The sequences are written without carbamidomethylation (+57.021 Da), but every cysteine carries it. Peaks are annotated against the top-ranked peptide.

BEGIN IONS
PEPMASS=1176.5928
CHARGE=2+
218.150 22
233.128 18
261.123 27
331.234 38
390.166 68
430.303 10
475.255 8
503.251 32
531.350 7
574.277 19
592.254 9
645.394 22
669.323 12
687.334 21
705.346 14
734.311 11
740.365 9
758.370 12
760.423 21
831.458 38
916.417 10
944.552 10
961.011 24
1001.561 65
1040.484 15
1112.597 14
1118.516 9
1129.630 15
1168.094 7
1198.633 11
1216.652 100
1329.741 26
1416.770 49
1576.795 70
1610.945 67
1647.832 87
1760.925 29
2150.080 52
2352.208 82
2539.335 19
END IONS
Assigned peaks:
ion	m/z
y12	1216.652
y16	1647.832
y15	1576.795
int(PYE)	390.166
y10	1001.561
y20	2150.080
y14	1416.770
y8	831.458
y3	331.234
int(PYEI)	503.251
y17	1760.925
int(PY)	261.123
y13	1329.741
y6	645.394
y2	218.150
b6-18	687.334
y7	760.423
int(PY-28)	233.128
y11	1129.630
y11-17	1112.597
b6	705.346
b7-18	758.370
y12-18	1198.633
y4	430.303
b10-18	1118.516
y5	531.350
Putative peptide: TTPYEIACSISQGLADNTVIAK, 0.99
PTMs: only the fixed ones
Precursor mass error: +1.3 ppm
Bonds covered: 16 of 21
Species: Nematostella vectensis
Measured neutral mass: 2351.171 Da
Residues the ladder does not order: P3-E5, G13-L14, A21-K22

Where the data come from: Organism: Nematostella vectensis. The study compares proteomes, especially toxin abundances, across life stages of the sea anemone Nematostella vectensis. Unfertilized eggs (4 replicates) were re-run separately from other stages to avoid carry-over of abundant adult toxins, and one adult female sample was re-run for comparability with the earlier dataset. The enzyme used for digestion was trypsin. The experiment used Q Exactive as its mass spectrometer. Peaks come from MaxQuant's processed lists, in which most multiply charged fragments are given as 1+.